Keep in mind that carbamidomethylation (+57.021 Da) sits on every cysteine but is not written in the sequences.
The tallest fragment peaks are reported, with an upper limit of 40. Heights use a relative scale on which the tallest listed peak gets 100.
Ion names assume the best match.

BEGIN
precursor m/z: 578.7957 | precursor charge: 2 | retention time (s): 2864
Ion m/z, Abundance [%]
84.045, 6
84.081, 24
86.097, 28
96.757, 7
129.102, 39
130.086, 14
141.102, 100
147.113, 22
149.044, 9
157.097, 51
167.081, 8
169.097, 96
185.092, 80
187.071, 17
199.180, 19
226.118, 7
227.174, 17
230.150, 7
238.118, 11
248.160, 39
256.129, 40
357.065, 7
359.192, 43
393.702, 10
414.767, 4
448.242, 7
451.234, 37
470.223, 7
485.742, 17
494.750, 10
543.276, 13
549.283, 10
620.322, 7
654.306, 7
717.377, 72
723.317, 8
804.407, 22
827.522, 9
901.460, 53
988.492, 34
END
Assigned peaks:
y(1) +K: 147.113
y(2) +T: 248.160
y(4) +AE: 448.242
y(5) +T: 549.283
y(6) +A: 620.322
y(7) +P: 717.377
y(7)^2+: 359.192
y(8) +S: 804.407
y(9) +P: 901.460
y(9)^2+: 451.234
y(10) +S: 988.492
y(10)^2+: 494.750
y(11)^2+ +P: 543.276
b(2) +AP: 169.097
b(3) +S: 256.129
y(1)-18: 129.102
y(1)-17: 130.086
y(2)-18: 230.150
y(8)-18^2+: 393.702
y(10)-18^2+: 485.742
b(3)-18: 238.118
a(2): 141.102
internal PS-28: 157.097
internal PS-18: 167.081
internal PS: 185.092
internal PATAE: 470.223
imm E-18: 84.045
imm K-17: 84.081
Best hit: APSPSPATAETK (99%)
Mods: none
Chemical formula: C49H81N13O19
Mass error: -0.3 ppm
Intensity explained: 86%
Bonds covered: 10 of 11
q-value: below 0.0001
Observed mass: 1155.577 Da

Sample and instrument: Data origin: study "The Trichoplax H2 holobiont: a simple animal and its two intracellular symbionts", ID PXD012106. Sample species: Trichoplax sp. H2. Sample details: material: whole animals. Protease for the digest: trypsin. MS instrument: Q Exactive | fragmentation: HCD.